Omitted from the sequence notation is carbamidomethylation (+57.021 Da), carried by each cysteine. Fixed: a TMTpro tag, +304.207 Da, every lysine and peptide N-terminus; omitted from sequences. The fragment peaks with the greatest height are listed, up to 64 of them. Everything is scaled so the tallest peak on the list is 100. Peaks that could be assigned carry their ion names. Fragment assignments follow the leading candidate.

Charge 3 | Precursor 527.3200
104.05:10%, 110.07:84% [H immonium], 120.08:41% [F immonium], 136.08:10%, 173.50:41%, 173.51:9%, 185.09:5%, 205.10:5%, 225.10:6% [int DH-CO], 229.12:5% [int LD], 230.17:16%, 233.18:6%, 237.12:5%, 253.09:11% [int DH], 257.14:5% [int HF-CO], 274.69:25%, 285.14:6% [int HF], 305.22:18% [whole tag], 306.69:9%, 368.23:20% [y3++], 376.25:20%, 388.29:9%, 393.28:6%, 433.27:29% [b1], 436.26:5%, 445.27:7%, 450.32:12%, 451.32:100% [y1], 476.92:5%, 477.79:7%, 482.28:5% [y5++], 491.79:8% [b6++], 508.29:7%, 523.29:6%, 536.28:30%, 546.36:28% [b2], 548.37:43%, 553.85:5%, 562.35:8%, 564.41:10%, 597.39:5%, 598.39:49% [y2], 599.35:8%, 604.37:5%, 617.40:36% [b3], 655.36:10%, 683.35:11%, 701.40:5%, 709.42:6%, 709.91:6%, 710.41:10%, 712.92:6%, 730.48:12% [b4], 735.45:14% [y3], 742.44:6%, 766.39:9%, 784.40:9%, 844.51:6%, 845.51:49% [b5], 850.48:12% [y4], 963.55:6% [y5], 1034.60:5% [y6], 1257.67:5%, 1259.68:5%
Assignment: QLALDHFK
Reliability: very high, 99%
Next best: n/a
Modified residues: only the fixed ones
Formula: C61[13C]14H120N14[15N]4O18
Explained intensity: 56%
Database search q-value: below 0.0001
Protein: Atlastin-3 (Atl3, Q91YH5)
Position in protein: 392-399
Protein's organism: Mus musculus
Stretches of unproven order: none

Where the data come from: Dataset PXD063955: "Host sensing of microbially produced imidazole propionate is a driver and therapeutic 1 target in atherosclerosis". organism=Mus musculus. Enzymatic digestion was performed using trypsin. The mass spectrometer used was Orbitrap Fusion, with HCD as the fragmentation method.